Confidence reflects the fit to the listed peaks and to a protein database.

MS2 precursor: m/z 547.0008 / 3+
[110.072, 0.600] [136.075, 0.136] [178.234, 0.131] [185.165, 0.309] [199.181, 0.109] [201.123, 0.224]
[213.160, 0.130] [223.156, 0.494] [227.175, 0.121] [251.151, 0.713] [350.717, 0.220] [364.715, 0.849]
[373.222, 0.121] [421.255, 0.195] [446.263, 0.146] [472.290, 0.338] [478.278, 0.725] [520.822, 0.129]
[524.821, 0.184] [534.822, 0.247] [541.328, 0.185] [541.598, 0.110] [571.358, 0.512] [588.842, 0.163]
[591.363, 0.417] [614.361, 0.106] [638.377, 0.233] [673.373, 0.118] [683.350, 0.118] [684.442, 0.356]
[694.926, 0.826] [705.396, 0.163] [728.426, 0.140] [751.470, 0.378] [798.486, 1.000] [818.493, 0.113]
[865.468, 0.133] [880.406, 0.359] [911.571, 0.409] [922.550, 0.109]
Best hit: HLLVGAHLNIVVTPR
Estimated probability: 0.99
Modified residues: none
Chemical formula: C75H127N23O18
Explained intensity: 83%
Cleavages seen: 11 of 14
Ions assigned:
immonium H 110.072
internal LV-28 185.165
internal LL-28 199.181
internal VT 201.123
internal LV 213.160
a2 223.156
internal LL 227.175
b2 251.151
b7^2 364.715
y3 373.222
b8^2 421.255
y4 472.290
b9^2 478.278
y9^2 524.821
b10^2 534.822
parent-17^3 541.328
y5 571.358
y11^2 588.842
b6 591.363
y12^2 638.377
y6 684.442
y13^2 694.926
b7 728.426
y14^2 751.470
y7 798.486
y8 911.571

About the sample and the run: Proteins were proteolysed with trypsin. The fragmentation method was HCD, and the measurements were made on Orbitrap Fusion Lumos.